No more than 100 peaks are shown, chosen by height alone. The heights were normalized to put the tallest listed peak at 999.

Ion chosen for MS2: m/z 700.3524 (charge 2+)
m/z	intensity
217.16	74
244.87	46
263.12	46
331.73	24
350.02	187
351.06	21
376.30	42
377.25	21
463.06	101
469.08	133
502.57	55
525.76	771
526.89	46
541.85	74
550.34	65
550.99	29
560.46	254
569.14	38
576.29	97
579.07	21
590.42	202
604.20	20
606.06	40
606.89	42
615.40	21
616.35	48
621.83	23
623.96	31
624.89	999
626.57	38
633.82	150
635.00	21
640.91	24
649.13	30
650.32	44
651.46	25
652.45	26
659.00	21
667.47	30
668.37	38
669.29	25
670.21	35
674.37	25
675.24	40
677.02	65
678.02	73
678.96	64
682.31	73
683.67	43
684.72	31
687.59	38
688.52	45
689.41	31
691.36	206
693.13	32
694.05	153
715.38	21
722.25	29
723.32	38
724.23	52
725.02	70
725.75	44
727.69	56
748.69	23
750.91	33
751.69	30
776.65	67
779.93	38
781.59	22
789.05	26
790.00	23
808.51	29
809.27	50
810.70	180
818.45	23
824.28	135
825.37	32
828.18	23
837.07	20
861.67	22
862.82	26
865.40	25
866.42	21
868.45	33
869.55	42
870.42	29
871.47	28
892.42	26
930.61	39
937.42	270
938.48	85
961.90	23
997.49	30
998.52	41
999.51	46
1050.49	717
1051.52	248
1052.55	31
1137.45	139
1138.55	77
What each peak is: 263.12: y2, 350.02: y3, 463.06: y4, 576.29: y5, 723.32: y6, 590.42: b3, 824.28: b5, 937.42: b6, 1050.49: b7, 1137.45: b8, 691.36: p-18(2+), 351.06: y3 13C, 825.37: b5 13C, 938.48: b6 13C, 1051.52: b7 13C, 1138.55: b8 13C
Peptide call: (+229.16)-C(+57.02)TVSFLLSED
Match probability: 0.99
Alternative assignments: n/a
Mods: a TMT 6/10/11-plex tag on the N-terminus and carbamidomethylation on C1
Chemical formula: C58[13C]4H99N12[15N]O21S
Calculated mass: 1398.6904 Da
Mass error: -0.1 ppm
Matched intensity: 32%
Backbone bonds with an ion: 6 of 9
Taxon: Mus musculus
Measured neutral mass: 1398.690 Da

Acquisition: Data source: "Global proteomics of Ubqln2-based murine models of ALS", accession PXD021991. Species listed for the study: Homo sapiens and Mus musculus. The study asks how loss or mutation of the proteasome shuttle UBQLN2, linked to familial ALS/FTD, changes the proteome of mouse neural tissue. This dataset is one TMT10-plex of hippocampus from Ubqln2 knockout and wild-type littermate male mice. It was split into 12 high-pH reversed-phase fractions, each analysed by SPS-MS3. Conditions of this sample: material: hippocampus; tmt channels: Ubqln2 knockout and wild type littermates mixed; method: TMT10-plex SPS-MS3, Orbitrap Fusion; fraction: 11. enzyme=trypsin. Fragmentation mode: CID. Low-resolution MS/MS; allow 0.5 m/z on fragment masses.